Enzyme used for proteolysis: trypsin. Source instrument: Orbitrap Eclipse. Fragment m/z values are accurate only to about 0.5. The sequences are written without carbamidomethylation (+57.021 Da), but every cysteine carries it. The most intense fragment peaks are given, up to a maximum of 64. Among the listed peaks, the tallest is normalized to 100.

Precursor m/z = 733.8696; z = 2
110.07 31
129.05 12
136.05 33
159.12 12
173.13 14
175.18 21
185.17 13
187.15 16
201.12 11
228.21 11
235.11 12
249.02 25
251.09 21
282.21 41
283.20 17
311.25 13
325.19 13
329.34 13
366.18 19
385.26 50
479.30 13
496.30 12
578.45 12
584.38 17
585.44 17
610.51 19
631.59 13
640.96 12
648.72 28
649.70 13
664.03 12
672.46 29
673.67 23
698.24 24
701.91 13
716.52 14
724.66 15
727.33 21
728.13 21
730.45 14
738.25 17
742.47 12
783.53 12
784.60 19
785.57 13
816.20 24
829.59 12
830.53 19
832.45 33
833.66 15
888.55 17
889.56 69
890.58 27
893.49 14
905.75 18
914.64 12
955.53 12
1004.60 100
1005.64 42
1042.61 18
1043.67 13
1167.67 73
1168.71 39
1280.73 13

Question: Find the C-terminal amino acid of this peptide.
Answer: R, that is, arginine.

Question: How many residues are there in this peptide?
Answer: A total of 13 residues.

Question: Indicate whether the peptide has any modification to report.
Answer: Nope.

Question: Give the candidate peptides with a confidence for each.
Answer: VSLYDGCSSLPIR (0.99)

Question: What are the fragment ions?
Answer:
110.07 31 n/a
129.05 12 n/a
136.05 33 immonium Y
159.12 12 a2
173.13 14 n/a
175.18 21 y1
185.17 13 n/a
187.15 16 b2
201.12 11 n/a
228.21 11 n/a
235.11 12 n/a
249.02 25 n/a
251.09 21 n/a
282.21 41 b3-H2O
283.20 17 n/a
311.25 13 n/a
325.19 13 n/a
329.34 13 n/a
366.18 19 n/a
385.26 50 y3
479.30 13 n/a
496.30 12 n/a
578.45 12 b5
584.38 17 y10++
585.44 17 y5
610.51 19 n/a
631.59 13 n/a
640.96 12 y11++
648.72 28 n/a
649.70 13 n/a
664.03 12 n/a
672.46 29 y6
673.67 23 n/a
698.24 24 n/a
701.91 13 n/a
716.52 14 n/a
724.66 15 n/a
727.33 21 n/a
728.13 21 n/a
730.45 14 n/a
738.25 17 n/a
742.47 12 n/a
783.53 12 n/a
784.60 19 n/a
785.57 13 n/a
816.20 24 n/a
829.59 12 n/a
830.53 19 n/a
832.45 33 y7
833.66 15 n/a
888.55 17 n/a
889.56 69 y8
890.58 27 y8 13C
893.49 14 n/a
905.75 18 n/a
914.64 12 n/a
955.53 12 n/a
1004.60 100 y9
1005.64 42 y9 13C
1042.61 18 n/a
1043.67 13 n/a
1167.67 73 y10
1168.71 39 y10 13C
1280.73 13 y11

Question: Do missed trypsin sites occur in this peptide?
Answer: Missed sites: 0.

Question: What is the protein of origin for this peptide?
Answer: Glycosyltransferase family protein (TGME49_266320, S8EZ51), residues 526 to 538.

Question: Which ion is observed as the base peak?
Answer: Assignment for m/z 1004.60: y9, i.e. the last 9 residues (DGCSSLPIR), charge 1+.

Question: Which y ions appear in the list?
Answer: y1, y3, y5, y6, y7, y8, y9, y10 and y11.